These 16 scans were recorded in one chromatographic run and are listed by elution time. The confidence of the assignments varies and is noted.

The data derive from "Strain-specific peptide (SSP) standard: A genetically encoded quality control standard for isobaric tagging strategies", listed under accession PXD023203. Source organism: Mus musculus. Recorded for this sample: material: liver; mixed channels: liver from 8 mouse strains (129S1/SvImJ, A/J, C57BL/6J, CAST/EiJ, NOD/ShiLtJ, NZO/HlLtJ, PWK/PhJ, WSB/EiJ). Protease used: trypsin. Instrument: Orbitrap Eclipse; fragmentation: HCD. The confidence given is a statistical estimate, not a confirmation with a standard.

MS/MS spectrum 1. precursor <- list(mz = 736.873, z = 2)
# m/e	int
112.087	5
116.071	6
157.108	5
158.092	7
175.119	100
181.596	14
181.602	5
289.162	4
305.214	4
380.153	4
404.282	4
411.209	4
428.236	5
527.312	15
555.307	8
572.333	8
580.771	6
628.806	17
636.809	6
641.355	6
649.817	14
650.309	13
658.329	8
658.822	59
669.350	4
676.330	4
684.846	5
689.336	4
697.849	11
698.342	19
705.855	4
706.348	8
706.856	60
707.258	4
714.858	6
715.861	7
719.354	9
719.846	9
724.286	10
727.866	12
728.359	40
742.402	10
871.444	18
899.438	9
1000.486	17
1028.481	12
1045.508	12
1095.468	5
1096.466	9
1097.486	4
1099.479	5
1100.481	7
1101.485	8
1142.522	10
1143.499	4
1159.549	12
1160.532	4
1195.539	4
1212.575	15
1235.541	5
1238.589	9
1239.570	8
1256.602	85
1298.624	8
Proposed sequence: (+304.21)-VENTEENRR, carrying a sodium ion in place of a proton (+21.982 Da) at an undetermined site
ID confidence: fairly high, 90%
Peak annotations:
Imm-R-NH3 112.087
y1-H2O 157.108
y1-NH3 158.092
y1 175.119
cleaved tag 305.214
b1 404.282
y3-NH3 428.236
a2 527.312
b2 555.307
a3 641.355
b8++ 649.817
b3 669.350
p-H2O++ 727.866
p-NH3++ 728.359
a5 871.444
b5 899.438
a6 1000.486
b6 1028.481
b7 1142.522
b8 1298.624

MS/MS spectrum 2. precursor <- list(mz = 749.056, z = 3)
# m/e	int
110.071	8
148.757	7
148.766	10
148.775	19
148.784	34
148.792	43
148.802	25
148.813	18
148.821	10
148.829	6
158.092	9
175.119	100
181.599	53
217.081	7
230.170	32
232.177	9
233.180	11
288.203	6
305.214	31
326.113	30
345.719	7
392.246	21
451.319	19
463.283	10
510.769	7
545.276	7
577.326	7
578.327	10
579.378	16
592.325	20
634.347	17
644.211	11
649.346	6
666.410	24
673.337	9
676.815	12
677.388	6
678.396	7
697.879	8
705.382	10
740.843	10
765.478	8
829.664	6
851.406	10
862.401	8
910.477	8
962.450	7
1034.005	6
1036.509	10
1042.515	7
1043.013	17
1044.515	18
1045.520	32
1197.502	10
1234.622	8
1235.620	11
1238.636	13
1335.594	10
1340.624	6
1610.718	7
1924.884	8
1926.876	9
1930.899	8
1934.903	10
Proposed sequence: (+304.21)-SAEGSDRSEEQVSGAK(+304.21)
ID confidence: high, 99%
Intensity explained: 22%
Peak annotations:
cleaved tag 305.214
b1 392.246
y1 451.319
b2 463.283
y3 579.378
b3 592.325
b4 649.346
y4 666.410
b10++ 676.815
y10++ 697.879
b11++ 740.843
y5 765.478
b6 851.406
b14++ 862.401
b10-NH3 1335.594

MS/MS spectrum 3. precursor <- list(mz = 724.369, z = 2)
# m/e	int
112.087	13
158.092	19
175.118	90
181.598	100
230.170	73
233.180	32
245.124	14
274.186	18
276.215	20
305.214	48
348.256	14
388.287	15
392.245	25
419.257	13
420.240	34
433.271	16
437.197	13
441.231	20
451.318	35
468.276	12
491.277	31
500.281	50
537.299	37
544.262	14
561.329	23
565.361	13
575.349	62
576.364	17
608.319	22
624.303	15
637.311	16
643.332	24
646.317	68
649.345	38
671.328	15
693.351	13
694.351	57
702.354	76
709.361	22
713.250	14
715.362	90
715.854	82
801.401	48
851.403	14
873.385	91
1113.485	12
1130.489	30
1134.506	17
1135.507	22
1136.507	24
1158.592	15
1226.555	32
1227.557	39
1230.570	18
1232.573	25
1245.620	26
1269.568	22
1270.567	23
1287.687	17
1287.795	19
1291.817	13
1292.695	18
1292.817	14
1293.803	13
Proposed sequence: (+304.21)-GGTESDLTVSR with a sodium ion in place of a proton (+21.982 Da) (unlocalised)
ID confidence: low, 40%
Peak annotations:
Imm-R-NH3 112.087
y1-NH3 158.092
y1 175.118
y2-NH3 245.124
cleaved tag 305.214
b2 419.257
y5 575.349
b4 649.345
y6-H2O 694.351
p-H2O++ 715.362
p-NH3++ 715.854
b6 873.385

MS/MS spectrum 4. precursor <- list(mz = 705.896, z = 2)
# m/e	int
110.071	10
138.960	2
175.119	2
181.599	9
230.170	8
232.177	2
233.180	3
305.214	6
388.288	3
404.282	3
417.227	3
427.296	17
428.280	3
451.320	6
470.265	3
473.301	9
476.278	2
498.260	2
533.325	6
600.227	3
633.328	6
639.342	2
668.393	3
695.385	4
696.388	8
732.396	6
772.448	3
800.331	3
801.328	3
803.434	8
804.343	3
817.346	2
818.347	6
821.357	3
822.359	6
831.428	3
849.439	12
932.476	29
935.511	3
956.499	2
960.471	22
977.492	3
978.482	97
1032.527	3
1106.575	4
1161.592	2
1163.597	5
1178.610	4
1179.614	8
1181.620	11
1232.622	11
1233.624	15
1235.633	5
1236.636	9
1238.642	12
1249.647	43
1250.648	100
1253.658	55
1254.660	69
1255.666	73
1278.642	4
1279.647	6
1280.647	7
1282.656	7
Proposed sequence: none found

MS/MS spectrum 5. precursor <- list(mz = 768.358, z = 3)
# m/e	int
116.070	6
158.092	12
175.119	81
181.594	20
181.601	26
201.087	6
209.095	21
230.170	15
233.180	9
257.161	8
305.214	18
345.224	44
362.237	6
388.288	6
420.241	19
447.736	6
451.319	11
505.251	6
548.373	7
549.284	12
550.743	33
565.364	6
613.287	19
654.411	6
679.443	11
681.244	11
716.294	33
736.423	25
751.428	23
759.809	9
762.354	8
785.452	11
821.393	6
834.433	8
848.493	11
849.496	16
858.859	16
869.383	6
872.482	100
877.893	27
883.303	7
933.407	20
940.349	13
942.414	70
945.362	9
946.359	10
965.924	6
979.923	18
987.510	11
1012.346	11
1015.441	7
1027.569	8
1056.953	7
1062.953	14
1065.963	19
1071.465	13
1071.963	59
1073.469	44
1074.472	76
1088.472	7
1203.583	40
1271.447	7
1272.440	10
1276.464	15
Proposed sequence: (+304.21)-DEQGSAADSEDSPTIEAVR with a sodium ion in place of a proton (+21.982 Da); the site is not settled
ID confidence: fairly high, 90%
Peak annotations:
y1-NH3 158.092
y1 175.119
y2-NH3 257.161
cleaved tag 305.214
y3 345.224
b1 420.241
b2 549.284
y11++ 613.287
p-H2O+++ 762.354
y7 785.452
b5 821.393
y17-NH3++ 869.383
y8 872.482
y17++ 877.893
y18-H2O++ 933.407
y18++ 942.414
y9 987.510

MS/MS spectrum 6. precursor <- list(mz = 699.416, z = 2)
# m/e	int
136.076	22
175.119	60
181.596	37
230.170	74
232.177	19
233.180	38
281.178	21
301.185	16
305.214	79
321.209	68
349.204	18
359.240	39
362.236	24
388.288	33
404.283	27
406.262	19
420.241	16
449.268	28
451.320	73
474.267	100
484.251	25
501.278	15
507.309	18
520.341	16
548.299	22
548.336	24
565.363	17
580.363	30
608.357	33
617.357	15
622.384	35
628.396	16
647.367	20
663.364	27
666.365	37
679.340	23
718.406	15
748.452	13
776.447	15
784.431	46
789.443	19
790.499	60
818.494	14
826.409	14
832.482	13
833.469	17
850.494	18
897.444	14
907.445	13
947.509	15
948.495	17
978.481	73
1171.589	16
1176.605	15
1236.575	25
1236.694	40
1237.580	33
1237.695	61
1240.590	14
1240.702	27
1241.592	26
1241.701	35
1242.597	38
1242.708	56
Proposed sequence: (+304.21)-GSVS(+27.99)LGNK(+304.21)
ID confidence: fairly high, 90%
Intensity explained: 21%
Peak annotations:
cleaved tag 305.214
b1 362.236
b2 449.268
y1 451.320
a3 520.341
b3 548.336
y2 565.363
y3 622.384
b4 663.364
a5 748.452
b5 776.447
y5-H2O 832.482
b6 833.469
y5 850.494
b7 947.509

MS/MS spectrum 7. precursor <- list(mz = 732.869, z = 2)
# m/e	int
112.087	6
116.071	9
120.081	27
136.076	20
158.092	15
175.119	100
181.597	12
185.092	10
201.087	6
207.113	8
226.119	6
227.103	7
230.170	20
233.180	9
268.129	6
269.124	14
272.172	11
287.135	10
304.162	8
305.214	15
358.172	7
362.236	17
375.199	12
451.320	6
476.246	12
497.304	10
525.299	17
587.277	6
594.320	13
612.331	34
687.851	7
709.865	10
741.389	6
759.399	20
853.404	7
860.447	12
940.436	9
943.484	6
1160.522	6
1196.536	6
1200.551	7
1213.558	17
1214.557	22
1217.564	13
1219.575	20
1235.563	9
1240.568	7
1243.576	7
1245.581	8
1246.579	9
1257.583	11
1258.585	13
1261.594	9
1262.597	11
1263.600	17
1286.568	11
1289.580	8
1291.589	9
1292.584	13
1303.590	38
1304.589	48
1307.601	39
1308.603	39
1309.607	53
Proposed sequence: (+304.21)-GYSFTT(+27.99)TAER
ID confidence: low, 60%
Could also be: (+304.21)-GYSFTTT(+27.99)AER - very low, 30%
Same sequence; the site is what is uncertain.
Peak annotations (first sequence):
Imm-R-NH3 112.087
Imm-F 120.081
Imm-Y 136.076
y1-NH3 158.092
y1 175.119
y2-NH3 287.135
y2 304.162
cleaved tag 305.214
y3-NH3 358.172
b1 362.236
y3 375.199
y4 476.246
a2 497.304
b2 525.299
y5-H2O 587.277
b3-H2O 594.320
b3 612.331
b4-H2O 741.389
b4 759.399
y7 853.404
b5 860.447
y8 940.436

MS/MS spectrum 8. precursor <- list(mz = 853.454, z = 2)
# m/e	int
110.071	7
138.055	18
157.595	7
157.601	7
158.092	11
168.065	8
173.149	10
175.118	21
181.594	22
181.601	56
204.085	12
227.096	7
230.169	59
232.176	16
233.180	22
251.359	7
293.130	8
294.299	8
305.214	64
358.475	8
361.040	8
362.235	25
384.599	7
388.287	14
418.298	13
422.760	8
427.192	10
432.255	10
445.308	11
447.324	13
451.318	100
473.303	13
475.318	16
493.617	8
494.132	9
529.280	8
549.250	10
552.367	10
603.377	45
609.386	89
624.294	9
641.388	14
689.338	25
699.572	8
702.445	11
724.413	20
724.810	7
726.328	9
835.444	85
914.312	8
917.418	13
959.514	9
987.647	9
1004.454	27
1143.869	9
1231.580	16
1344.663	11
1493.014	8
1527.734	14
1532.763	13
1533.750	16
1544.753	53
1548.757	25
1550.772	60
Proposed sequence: (+304.21)-GIQVSNNGPCLGSR
ID confidence: high, 99%
Intensity explained: 24%
Peak annotations:
y1-NH3 158.092
y1 175.118
cleaved tag 305.214
b1 362.235
y4 432.255
a2 447.324
b2 475.318
b3 603.377
y7 689.338
b4 702.445
y9 917.418
y10 1004.454
y12 1231.580
y13 1344.663

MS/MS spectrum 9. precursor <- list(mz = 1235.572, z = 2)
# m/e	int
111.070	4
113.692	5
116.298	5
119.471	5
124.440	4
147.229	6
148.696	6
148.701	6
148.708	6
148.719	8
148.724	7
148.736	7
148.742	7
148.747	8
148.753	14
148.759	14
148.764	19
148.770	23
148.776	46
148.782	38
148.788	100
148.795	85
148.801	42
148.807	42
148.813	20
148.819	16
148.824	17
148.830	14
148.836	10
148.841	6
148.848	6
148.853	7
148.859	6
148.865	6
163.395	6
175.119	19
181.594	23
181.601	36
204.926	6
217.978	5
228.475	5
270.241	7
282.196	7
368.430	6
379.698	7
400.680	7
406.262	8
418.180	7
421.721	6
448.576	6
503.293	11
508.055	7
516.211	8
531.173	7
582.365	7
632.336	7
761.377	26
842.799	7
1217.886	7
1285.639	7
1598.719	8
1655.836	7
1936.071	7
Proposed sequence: (+304.21)-TEQDETGNWVEDEEQTVR as its M+1 isotope
ID confidence: fairly high, 85%
Intensity explained: 8%
Peak annotations:
y1 175.119
b1 406.262
y4 503.293
y5 632.336
y6 761.377

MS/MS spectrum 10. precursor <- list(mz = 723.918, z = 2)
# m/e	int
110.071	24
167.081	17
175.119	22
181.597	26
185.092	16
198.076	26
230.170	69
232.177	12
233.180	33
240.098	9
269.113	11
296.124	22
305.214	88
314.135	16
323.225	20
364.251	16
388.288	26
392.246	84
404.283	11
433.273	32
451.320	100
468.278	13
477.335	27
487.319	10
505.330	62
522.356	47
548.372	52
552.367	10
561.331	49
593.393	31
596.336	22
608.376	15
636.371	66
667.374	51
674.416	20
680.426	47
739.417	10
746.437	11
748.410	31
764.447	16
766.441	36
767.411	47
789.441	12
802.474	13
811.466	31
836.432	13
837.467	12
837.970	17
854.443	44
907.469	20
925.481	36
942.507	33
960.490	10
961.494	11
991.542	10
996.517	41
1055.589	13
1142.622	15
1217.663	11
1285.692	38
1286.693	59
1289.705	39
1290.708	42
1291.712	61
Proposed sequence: (+304.21)-SIMMSAAK(+304.21)
ID confidence: high, 99%
Intensity explained: 46%
Peak annotations:
cleaved tag 305.214
a1 364.251
b1 392.246
y1 451.320
a2 477.335
b2-H2O 487.319
b2 505.330
y2 522.356
y3 593.393
a3 608.376
b3 636.371
y4 680.426
a4 739.417
b4 767.411
y5 811.466
b5-H2O 836.432
b5 854.443
b6-H2O 907.469
b6 925.481
y6 942.507
b7 996.517
y7 1055.589

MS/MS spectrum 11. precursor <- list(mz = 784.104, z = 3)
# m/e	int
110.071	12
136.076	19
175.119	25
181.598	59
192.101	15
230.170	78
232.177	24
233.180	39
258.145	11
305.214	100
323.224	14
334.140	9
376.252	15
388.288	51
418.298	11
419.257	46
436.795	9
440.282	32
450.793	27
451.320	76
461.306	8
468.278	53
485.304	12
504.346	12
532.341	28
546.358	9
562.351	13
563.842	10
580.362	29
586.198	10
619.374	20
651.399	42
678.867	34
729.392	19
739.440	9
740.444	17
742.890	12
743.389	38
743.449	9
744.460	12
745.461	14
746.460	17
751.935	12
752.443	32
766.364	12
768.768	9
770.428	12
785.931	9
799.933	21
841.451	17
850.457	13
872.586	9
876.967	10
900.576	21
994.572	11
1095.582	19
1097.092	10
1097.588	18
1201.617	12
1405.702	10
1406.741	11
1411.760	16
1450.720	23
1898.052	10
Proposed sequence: (+304.21)-YK(+304.21)PES(+27.99)DELTAEK(+304.21)
ID confidence: fairly high, 90%
Intensity explained: 45%
Peak annotations:
Imm-Y 136.076
cleaved tag 305.214
a1 440.282
b2++ 450.793
y1 451.320
b1 468.278
y2-H2O 562.351
b4++ 563.842
y2 580.362
internal PES(+27.99)DE 586.198
y3 651.399
b6++ 678.867
b7++ 743.389
y4 752.443
b8++ 799.933
b9-H2O++ 841.451
b9++ 850.457
a2 872.586
b10-H2O++ 876.967
b2 900.576
y6 994.572
y10 1450.720

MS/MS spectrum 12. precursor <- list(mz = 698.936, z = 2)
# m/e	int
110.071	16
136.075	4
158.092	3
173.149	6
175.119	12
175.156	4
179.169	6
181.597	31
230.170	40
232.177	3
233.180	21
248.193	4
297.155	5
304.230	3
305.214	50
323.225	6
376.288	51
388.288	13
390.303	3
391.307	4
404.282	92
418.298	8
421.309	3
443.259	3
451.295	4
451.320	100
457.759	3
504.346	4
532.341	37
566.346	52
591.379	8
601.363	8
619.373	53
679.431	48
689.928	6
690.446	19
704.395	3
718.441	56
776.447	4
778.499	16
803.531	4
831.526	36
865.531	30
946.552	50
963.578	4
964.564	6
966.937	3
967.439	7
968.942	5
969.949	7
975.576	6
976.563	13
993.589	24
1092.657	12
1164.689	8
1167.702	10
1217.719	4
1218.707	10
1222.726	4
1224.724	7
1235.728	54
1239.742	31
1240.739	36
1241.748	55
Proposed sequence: (+304.21)-VQSVIDK(+304.21)
ID confidence: high, 99%
Intensity explained: 62%
Peak annotations:
cleaved tag 305.214
a1 376.288
b1 404.282
y1 451.320
a2 504.346
b2 532.341
y2 566.346
a3 591.379
b3-H2O 601.363
b3 619.373
y3 679.431
p-H2O++ 689.928
a4 690.446
b4 718.441
y4 778.499
a5 803.531
b5 831.526
y5 865.531
b6 946.552
y6-H2O 975.576
y6-NH3 976.563
y6 993.589

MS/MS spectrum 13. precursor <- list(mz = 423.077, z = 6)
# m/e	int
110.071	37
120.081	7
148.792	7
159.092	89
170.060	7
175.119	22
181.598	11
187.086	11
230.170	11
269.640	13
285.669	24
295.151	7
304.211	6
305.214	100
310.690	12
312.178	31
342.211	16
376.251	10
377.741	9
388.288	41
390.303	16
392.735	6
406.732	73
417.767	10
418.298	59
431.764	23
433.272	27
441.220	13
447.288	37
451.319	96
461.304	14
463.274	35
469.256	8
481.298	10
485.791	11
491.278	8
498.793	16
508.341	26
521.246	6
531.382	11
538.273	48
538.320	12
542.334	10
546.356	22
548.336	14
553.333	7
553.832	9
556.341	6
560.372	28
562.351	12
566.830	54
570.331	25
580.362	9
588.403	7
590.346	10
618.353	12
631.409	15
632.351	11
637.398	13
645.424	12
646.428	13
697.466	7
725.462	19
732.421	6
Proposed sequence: (+304.21)-LLGHHVNGMWLK(+304.21)PEHR as its M+1 isotope
ID confidence: high, 99%
Intensity explained: 45%
Peak annotations:
Imm-H 110.071
Imm-W 159.092
y1 175.119
y4++ 269.640
y2-NH3 295.151
cleaved tag 305.214
y2 312.178
a1 390.303
b1 418.298
b5++ 431.764
y3 441.220
b6++ 481.298
y5++ 485.791
y4-NH3 521.246
b2 531.382
y4 538.273
b7++ 538.320
y6++ 542.334
b8++ 566.830
b3 588.403
b9++ 632.351
a4 697.466
b4 725.462

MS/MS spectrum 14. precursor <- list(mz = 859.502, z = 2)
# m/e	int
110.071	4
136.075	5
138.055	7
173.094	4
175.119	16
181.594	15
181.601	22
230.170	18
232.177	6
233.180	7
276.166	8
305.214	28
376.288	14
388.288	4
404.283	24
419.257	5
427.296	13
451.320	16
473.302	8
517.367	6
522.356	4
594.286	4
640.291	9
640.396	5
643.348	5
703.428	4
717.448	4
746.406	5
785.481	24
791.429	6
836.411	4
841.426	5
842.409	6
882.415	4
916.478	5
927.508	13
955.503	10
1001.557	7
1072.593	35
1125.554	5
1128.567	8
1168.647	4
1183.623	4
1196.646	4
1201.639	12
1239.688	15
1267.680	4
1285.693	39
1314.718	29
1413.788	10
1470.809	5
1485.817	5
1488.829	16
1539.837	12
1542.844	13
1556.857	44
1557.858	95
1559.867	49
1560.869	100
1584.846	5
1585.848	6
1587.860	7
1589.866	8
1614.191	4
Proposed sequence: (+304.21)-VIEASEIQAK(+304.21) and a sodium ion in place of a proton (+21.982 Da), position not fixed by the fragments
ID confidence: fairly high, 90%
Peak annotations:
cleaved tag 305.214
a1 376.288
b1 404.283
y1 451.320
b2 517.367
y2 522.356
b4 717.448
a6 927.508
b6 955.503
y6 1001.557
y7 1072.593
a8 1168.647
y8-H2O 1183.623
b8 1196.646
y8 1201.639
a9 1239.688
b9 1267.680
y9 1314.718

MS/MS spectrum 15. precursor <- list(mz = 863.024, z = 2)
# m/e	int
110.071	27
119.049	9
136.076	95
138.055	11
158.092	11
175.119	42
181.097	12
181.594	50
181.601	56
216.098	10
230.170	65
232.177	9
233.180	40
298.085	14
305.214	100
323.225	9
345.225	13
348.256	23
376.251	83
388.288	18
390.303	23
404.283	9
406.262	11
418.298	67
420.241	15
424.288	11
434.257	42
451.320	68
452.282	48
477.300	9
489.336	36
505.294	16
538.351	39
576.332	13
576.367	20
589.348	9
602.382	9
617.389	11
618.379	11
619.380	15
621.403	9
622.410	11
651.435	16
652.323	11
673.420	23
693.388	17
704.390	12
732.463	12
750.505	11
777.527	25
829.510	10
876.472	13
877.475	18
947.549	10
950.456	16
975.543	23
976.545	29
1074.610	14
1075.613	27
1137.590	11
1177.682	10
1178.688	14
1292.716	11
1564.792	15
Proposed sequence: (+304.21)-AISQS(+27.99)GVVISK(+304.21)
ID confidence: fairly high, 85%
Intensity explained: 29%
Peak annotations:
cleaved tag 305.214
a1 348.256
b1 376.251
y1 451.320
b2 489.336
y2 538.351
b3 576.367
y3 651.435
y4 750.505
b6 876.472
a7 947.549
b7 975.543
b8 1074.610

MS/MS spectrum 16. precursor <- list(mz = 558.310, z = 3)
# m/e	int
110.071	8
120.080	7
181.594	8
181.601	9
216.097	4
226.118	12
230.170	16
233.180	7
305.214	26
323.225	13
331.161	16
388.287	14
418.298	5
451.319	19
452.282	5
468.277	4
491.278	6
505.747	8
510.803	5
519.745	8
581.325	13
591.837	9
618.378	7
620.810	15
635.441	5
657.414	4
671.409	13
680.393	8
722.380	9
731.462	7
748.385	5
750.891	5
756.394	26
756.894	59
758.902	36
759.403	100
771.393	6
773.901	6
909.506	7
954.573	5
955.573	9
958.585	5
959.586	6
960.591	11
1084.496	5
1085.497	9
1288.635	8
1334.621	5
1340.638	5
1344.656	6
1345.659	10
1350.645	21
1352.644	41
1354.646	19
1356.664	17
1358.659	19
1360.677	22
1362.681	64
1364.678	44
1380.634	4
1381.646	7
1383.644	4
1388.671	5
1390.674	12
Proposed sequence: no peptide assigned